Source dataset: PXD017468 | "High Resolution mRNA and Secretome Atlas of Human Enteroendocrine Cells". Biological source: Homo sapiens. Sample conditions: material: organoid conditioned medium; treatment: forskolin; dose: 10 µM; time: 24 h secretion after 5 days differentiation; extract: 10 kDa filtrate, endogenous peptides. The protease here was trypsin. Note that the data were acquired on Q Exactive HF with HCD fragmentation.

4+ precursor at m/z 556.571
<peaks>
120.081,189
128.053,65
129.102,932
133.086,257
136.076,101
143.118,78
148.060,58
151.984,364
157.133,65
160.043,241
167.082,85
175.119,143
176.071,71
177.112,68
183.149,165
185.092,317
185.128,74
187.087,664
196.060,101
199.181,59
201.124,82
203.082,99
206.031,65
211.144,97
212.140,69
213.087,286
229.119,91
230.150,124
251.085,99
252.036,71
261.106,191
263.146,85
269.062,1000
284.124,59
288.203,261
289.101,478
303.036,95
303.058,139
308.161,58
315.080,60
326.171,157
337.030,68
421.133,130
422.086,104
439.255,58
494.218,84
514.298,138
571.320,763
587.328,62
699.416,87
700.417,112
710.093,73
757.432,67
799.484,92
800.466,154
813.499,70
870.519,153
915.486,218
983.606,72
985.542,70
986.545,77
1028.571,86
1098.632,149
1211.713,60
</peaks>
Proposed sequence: DPILYRPVAVALDTKGPEIR
How sure: 99%
Mods: none | Formula: C101H167N27O29 | Cleavage: one end was not made by the enzyme | Order not shown by the fragments: D1-P2, Y5-A11, P17-E18
Identified fragments: y1 at 175.119, y2 at 288.203, y4 at 514.298, y5 at 571.320, y6 at 699.416, y7 at 800.466, y8 at 915.486, y9 at 1028.571, b2 at 213.087, b3 at 326.171, b4 at 439.255, b3-H2O at 308.161, a2 at 185.092, internal GPE at 284.124, imm Y at 136.076